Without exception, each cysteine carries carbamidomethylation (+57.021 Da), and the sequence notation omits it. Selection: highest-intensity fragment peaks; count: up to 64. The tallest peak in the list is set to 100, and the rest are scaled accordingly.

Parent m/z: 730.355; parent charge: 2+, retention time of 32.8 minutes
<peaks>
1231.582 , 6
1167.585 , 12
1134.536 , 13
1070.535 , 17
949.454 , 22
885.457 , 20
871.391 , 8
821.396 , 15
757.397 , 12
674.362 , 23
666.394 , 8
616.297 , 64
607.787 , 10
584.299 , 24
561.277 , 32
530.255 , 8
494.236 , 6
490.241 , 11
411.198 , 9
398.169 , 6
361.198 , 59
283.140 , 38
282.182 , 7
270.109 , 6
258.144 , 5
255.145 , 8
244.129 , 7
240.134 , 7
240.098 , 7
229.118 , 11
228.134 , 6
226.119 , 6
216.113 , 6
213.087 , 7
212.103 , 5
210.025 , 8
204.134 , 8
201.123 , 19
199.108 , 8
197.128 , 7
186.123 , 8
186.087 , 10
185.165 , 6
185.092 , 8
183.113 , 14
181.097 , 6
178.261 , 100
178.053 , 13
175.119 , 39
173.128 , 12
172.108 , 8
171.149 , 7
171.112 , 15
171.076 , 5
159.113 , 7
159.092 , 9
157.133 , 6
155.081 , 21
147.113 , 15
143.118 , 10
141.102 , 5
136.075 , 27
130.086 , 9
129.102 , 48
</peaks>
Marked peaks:
175.119 y1 +R
361.198 y2 +W
490.241 y3 +E
561.277 y4 +A
674.362 y5 +I
821.396 y6 +M(+15.99)
411.198 y6^2
949.454 y7 +Q
1134.536 y9 +GQ
1231.582 y10 +P
616.297 y10^2
229.118 b2 +ID
757.397 y6-CH4SO
885.457 y7-CH4SO
530.255 y8-H2O^2
1070.535 y9-CH4SO
1167.585 y10-CH4SO
584.299 y10-CH4SO^2
607.787 y10-NH3^2
201.123 a2
270.109 int(DPG)
283.140 int(PGQ)
398.169 int(DPGQ)
159.092 Imm-W
Proposed sequence: IDPGQQM(+15.99)IAEWR (prob. 0.99)
PTMs: oxidation on M7
Calculated mass: 1458.6925 Da
Bond coverage: 9 of 11
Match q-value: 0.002
Observed mass: 1458.695 Da

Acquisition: Proteins were subjected to digestion with trypsin. Instrument: Orbitrap Fusion Lumos; fragmentation: HCD.